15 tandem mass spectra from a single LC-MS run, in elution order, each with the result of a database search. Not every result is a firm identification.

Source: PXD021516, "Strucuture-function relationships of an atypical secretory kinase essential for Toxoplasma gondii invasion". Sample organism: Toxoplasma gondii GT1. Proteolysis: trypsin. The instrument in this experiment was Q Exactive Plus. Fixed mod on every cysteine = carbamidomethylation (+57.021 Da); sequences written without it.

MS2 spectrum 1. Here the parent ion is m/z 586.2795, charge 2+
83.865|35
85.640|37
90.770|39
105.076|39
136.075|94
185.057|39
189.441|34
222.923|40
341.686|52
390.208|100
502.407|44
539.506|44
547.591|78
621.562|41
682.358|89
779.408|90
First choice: YNDPPPQGAGR
Confidence: 60%
Explained peaks: 390.208 y8^2, 136.075 Y immonium, 779.408 y8, 682.358 y7, 341.686 y7^2

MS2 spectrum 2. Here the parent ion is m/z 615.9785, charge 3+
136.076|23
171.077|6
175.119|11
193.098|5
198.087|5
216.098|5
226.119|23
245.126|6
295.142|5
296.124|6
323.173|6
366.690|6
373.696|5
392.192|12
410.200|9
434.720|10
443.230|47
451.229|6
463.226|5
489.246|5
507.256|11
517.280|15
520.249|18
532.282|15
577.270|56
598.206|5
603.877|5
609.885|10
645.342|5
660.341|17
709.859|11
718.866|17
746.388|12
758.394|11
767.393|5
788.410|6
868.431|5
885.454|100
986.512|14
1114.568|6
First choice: QSPPPPQQTPQQTQQR
Confidence: 99%
Formula: C77H124N26O27; Calculated mass: 1844.9129 Da; Precursor error: +0.4 ppm; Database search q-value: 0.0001; Source protein: Emp24/gp25L/p24 family protein (TGGT1_310750, S7W275)
Explained peaks: 885.454 y7, 443.230 y7^2, 226.119 int PQ, 718.866 y12^2, 660.341 y5, 517.280 int PPPPQ, 532.282 y4, 392.192 b4-H2O, 507.256 b5, 758.394 y13-H2O^2, 709.859 y12-H2O^2, 175.119 y1, 434.720 y7-NH3^2, 410.200 b4, 323.173 int PPQ, 451.229 int PPQQ, 1114.568 y9, 296.124 b3-NH3, 216.098 b2, 489.246 b5-H2O, 767.393 y13^2, 198.087 b2-H2O, 868.431 y7-NH3, 295.142 b3-H2O

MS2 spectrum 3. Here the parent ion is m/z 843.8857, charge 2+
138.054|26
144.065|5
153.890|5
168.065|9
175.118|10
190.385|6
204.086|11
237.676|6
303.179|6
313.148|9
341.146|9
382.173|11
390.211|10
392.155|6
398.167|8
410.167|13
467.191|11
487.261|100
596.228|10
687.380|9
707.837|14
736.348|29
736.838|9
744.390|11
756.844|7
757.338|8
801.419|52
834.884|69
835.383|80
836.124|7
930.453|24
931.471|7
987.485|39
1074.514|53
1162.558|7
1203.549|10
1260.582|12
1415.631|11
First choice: QSGPGGESGEGGSLPSQR
Confidence: 99%
Formula: C66H107N23O29; Calculated mass: 1685.7605 Da; Precursor error: -2.2 ppm; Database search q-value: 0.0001; Source protein: Putative adenylate cyclase (TGGT1_270865, S7WDA0)
Explained peaks: 487.261 y4, 835.383 parent-NH3^2, 834.884 parent-H2O^2, 1074.514 y11, 801.419 y8, 987.485 y10, 736.348 y16^2, 930.453 y9, 707.837 y15^2, 410.167 b5-NH3, 1260.582 y13, 467.191 b6-NH3, 744.390 y7, 1203.549 y12, 390.211 y3, 175.118 y1, 596.228 b7-NH3, 341.146 int PGGE, 313.148 int PSQ, 687.380 y6, 303.179 y2

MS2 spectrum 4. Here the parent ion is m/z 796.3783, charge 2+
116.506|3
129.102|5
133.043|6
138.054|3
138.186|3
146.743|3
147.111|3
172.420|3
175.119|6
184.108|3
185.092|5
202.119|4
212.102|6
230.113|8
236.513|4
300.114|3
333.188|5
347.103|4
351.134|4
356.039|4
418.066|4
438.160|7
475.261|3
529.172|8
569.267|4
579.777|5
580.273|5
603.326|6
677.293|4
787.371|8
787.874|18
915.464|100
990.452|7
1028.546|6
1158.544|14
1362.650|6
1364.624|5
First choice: QTSSCLPNTGAAASAR
Confidence: 90%
Formula: C62H106N22O25S; Calculated mass: 1590.7420 Da; Precursor error: +0.0 ppm; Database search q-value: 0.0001; Source protein: PUB domain-containing protein (TGGT1_271380, S7WKB5)
Explained peaks: 915.464 y10, 787.874 parent-NH3^2, 787.371 parent-H2O^2, 230.113 b2, 1028.546 y11, 1362.650 y14, 212.102 b2-H2O, 175.119 y1, 133.043 C(cam) immonium, 603.326 y7, 333.188 y3, 677.293 b6, 202.119 a2, 475.261 y5, 300.114 b3-NH3

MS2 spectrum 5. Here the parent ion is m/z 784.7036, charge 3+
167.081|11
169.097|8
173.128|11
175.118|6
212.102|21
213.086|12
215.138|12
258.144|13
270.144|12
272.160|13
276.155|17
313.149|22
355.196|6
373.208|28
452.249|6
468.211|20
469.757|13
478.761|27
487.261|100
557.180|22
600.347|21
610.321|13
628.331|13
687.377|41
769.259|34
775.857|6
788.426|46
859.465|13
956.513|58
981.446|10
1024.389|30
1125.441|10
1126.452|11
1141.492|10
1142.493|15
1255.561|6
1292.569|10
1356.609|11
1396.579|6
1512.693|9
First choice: SALTPSAPDPDGDGDPATSLPSQR
Confidence: 90%
Formula: C97H154N28O40; Calculated mass: 2351.0877 Da; Precursor error: +0.5 ppm; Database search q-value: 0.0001; Source protein: Rhoptry protein ROP13 (TGGT1_312270, A0A125YQ57)
Explained peaks: 487.261 y4, 956.513 y9, 788.426 y7, 687.377 y6, 373.208 b4, 478.761 y9^2, 313.149 int PSQ, 557.180 int PDGDGD, 600.347 y5, 468.211 int PSAPD, 272.160 b3, 469.757 y9-H2O^2, 610.321 b7-H2O, 859.465 y8, 628.331 b7, 270.144 int PAT, 213.086 int PD, 215.138 int LT, 981.446 y20-H2O^2, 1512.693 y15, 169.097 int AP, 175.118 y1, 355.196 b4-H2O, 452.249 b5-H2O, 1396.579 b15

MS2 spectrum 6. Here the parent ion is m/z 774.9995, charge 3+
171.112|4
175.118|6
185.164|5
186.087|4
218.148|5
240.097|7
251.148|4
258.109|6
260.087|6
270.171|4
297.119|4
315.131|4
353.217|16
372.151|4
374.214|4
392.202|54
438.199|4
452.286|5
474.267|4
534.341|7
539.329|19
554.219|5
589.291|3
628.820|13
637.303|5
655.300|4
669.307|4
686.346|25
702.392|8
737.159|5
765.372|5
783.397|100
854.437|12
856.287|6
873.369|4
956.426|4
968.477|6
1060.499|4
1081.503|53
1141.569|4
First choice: TGCSMMGMLEQENAPPDQQAK
Confidence: 90%
Formula: C92H151N27O35S4; Calculated mass: 2321.9749 Da; Precursor error: +0.8 ppm; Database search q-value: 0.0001; Source protein: Citrate synthase (TGGT1_263130, S7WDG5)
Explained peaks: 783.397 y7, 392.202 y7^2, 686.346 y6, 854.437 y8, 240.097 int EQ-H2O, 968.477 y9, 856.287 b8, 258.109 int EQ, 218.148 y2, 372.151 int QEN, 474.267 y4, 297.119 int ENA-H2O, 315.131 int ENA, 438.199 int PPDQ, 669.307 y12-NH3^2, 186.087 int NA, 589.291 y5

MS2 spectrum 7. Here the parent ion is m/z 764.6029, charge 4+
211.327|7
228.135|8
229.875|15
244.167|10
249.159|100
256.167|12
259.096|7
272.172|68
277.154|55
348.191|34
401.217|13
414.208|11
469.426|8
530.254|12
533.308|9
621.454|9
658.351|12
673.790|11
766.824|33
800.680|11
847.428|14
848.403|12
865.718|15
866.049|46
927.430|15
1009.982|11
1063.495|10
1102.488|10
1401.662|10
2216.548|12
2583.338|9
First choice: YLALPVHCDNLNLGEEDEEDAKEEPR
Confidence: 90%
Formula: C129H199N35O49S; Calculated mass: 3054.3877 Da; Precursor error: -1.7 ppm; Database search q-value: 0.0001; Source protein: Erythrocyte membrane pfemp3, related protein (TGGT1_268580, S7WKR9)
Explained peaks: 249.159 a2, 272.172 y2, 277.154 b2, 866.049 y22^3 13C, 348.191 b3, 766.824 y13^2, 865.718 y22^3, 401.217 y3, 530.254 y4, 658.351 y5, 673.790 y11^2, 1102.488 y9, 228.135 int NL

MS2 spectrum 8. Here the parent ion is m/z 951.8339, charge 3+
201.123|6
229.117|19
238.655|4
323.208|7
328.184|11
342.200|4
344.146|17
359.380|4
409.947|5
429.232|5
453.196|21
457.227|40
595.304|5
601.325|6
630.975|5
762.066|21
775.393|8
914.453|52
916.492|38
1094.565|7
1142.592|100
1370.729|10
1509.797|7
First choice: IDVELPPEEPPKPLSQAVPTDNSGPVK
Confidence: 90%
Formula: C127H205N31O43; Calculated mass: 2852.4808 Da; Precursor error: -0.3 ppm; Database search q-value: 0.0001
Explained peaks: 1142.592 y22^2, 914.453 y9, 457.227 b4, 916.492 y18^2, 453.196 int PPEE, 229.117 b2, 344.146 int DVE, 328.184 b3, 1509.797 y15, 323.208 int PPK, 601.325 y6, 201.123 a2, 429.232 a4, 342.200 int VEL

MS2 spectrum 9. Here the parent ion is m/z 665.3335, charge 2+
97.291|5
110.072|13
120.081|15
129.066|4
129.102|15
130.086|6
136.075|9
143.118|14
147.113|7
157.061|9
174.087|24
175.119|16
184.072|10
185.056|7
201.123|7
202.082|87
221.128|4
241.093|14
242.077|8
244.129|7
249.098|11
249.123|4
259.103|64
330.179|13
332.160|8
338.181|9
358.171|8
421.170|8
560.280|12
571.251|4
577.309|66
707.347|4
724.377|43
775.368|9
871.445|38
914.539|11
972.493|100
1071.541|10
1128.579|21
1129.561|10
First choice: NSGVTFFPAYAR
Confidence: 99%
Formula: C62H88N16O17; Calculated mass: 1328.6513 Da; Precursor error: +0.8 ppm; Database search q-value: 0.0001; Source protein: Glutathione reductase (TGGT1_246920, S7WH14)
Explained peaks: 972.493 y8, 202.082 b2, 577.309 y5, 259.103 b3, 724.377 y6, 871.445 y7, 174.087 a2, 1128.579 y10, 175.119 y1, 120.081 F immonium, 241.093 b3-H2O, 330.179 a4, 560.280 y5-NH3, 184.072 b2-H2O, 136.075 Y immonium, 242.077 b3-NH3, 332.160 int PAY, 358.171 b4, 185.056 b2-NH3, 244.129 int SGV, 201.123 int VT, 707.347 y6-NH3, 249.123 int TF, 221.128 int TF-CO

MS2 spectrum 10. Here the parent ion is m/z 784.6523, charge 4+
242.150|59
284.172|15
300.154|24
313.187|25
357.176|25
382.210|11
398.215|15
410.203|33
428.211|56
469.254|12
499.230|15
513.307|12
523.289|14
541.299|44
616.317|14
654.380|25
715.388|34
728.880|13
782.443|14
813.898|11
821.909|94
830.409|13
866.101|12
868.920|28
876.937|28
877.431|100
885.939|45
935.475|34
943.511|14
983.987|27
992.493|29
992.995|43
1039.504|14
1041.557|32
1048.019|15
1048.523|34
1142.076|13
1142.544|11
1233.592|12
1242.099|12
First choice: AGLADILGAAGNQNVQGEEQQKLDVFANHK
Confidence: 99%
Formula: C134H215N41O46; Calculated mass: 3134.5745 Da; Precursor error: +1.8 ppm; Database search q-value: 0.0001; Source protein: fructose-bisphosphatase (TGGT1_247510, A0A125YGG2)
Explained peaks: 877.431 y15-NH3^2, 821.909 y14^2, 242.150 b3, 428.211 b5, 885.939 y15^2, 541.299 b6, 992.995 y17^2 13C, 935.475 y16^2, 1048.523 y18-NH3^2 13C, 715.388 y6, 410.203 b5-H2O, 992.493 y17^2, 876.937 y15-H2O^2, 983.987 y17-NH3^2, 357.176 int GLAD, 313.187 b4, 654.380 b7, 300.154 y5-NH3^2, 284.172 y2, 1048.019 y18-NH3^2, 398.215 y3, 943.511 y8, 782.443 b9, 616.317 y5, 523.289 b6-H2O, 1142.076 y20^2, 830.409 y7, 728.880 y12^2, 469.254 y4

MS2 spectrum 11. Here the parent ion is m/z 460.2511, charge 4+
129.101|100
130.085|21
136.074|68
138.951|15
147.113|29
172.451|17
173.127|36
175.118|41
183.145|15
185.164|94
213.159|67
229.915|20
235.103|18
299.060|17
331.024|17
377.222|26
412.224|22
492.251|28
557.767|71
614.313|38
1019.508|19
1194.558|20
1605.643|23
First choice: LVLPTSLMDDLREAHK
Confidence: 90%
Formula: C80H136N22O25S; Calculated mass: 1836.9768 Da; Precursor error: -0.8 ppm; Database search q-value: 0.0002; Source protein: Putative coatomer protein complex, subunit alpha (TGGT1_240650, A0A125YGM0)
Explained peaks: 129.101 y1-H2O, 185.164 a2, 557.767 y9^2, 213.159 b2, 614.313 y10^2, 147.113 y1, 492.251 y8^2, 377.222 y6^2, 130.085 y1-NH3

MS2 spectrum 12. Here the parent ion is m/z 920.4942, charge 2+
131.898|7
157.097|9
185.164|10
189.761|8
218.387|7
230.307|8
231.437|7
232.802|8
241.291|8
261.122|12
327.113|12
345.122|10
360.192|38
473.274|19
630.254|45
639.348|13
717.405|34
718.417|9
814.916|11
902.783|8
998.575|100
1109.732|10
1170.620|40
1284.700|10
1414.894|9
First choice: VIPSCLGDPLAPFVAQR
Confidence: 90%
Formula: C83H134N22O23S; Calculated mass: 1838.9713 Da; Precursor error: +1.4 ppm; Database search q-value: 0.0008; Source protein: Uncharacterized protein (TGGT1_265260, S7VWA4)
Explained peaks: 998.575 y9, 630.254 int PSCLGD, 1170.620 y11, 717.405 y6, 473.274 y4, 327.113 int PSC-H2O, 345.122 int PSC, 185.164 a2

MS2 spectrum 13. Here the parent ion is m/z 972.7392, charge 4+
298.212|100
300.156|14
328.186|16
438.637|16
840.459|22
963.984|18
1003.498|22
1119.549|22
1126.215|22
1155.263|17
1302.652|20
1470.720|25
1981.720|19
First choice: LAIVDPATGKQPLCDASGTFVCVANGEIYNHVELTK
Confidence: 60%
Explained peaks: 298.212 b3, 1470.720 y13-NH3, 1119.549 y20^2, 1126.215 y31^3, 840.459 y7, 328.186 int IVD, 300.156 int GEI

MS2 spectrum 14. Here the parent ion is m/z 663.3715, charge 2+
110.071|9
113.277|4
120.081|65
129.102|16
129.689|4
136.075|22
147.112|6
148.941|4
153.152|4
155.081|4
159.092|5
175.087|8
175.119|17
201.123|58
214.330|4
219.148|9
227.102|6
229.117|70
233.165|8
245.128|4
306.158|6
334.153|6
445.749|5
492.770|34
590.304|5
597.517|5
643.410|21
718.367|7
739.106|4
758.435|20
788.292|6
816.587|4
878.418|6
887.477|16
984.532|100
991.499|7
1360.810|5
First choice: DLLPEDLEILR
Confidence: 99%
Formula: C59H100N14O20; Calculated mass: 1324.7238 Da; Precursor error: +3.5 ppm; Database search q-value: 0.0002; Source protein: Adenylosuccinate lyase (TGGT1_263190, S7UXL4)
Explained peaks: 984.532 y8, 229.117 b2, 201.123 a2, 492.770 y8^2, 643.410 y5, 758.435 y6, 175.119 y1, 887.477 y7, 227.102 int PE

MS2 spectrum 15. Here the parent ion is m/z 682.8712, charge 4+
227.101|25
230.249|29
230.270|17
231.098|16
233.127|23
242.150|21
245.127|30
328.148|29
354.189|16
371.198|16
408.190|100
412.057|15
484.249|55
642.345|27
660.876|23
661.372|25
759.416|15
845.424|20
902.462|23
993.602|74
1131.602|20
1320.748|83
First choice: TKDSPLPYPFYVPETPSLLIVHSK
Confidence: 60%
Explained peaks: 408.190 int YPF, 1320.748 y12, 993.602 y9, 328.148 b3-NH3, 642.345 b6, 661.372 y12^2 13C, 902.462 b8, 660.876 y12^2, 371.198 y3